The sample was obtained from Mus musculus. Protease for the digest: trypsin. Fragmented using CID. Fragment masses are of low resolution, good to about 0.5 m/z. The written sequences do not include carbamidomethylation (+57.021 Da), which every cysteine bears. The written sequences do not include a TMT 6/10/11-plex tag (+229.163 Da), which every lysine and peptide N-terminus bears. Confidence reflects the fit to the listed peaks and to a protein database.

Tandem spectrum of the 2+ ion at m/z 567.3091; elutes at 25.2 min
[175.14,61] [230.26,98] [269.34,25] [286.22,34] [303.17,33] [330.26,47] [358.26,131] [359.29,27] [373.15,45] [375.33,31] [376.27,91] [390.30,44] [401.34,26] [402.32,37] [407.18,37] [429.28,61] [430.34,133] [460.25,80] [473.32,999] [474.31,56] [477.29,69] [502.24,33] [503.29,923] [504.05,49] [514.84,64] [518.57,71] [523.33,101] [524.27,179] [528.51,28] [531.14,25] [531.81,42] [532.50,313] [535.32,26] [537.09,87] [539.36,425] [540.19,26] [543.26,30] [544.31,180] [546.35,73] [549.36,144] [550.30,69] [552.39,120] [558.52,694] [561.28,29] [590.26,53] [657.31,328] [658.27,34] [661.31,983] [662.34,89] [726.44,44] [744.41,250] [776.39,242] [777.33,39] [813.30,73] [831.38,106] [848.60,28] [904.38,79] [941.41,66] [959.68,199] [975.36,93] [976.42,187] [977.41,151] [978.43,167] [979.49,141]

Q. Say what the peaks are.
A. 175.14 = y1; 303.17 = y2; 390.30 = y3; 477.29 = y4; 590.26 = y5; 661.31 = y6; 776.39 = y7; 358.26 = b1; 473.32 = b2; 544.31 = b3; 657.31 = b4; 744.41 = b5; 831.38 = b6; 959.68 = b7; 286.22 = y2-17; 373.15 = y3-17; 460.25 = y4-17; 230.26 = y4-18^2; 726.44 = b5-18; 813.30 = b6-18; 941.41 = b7-18; 330.26 = a1; 558.52 = precursor-18^2; 359.29 = b1+i; 474.31 = b2+i; 658.27 = b4+i; 662.34 = y6+i; 777.33 = y7+i

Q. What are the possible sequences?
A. QDALSSQR
How sure: 99%
Competing matches: n/a

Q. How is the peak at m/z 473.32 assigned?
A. m/z 473.32 corresponds to b2, i.e. the first 2 residues (QD), charge 1+.

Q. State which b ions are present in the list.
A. b1, b2, b3, b4, b5, b6 and b7.

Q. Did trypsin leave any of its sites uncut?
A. No missed cleavages.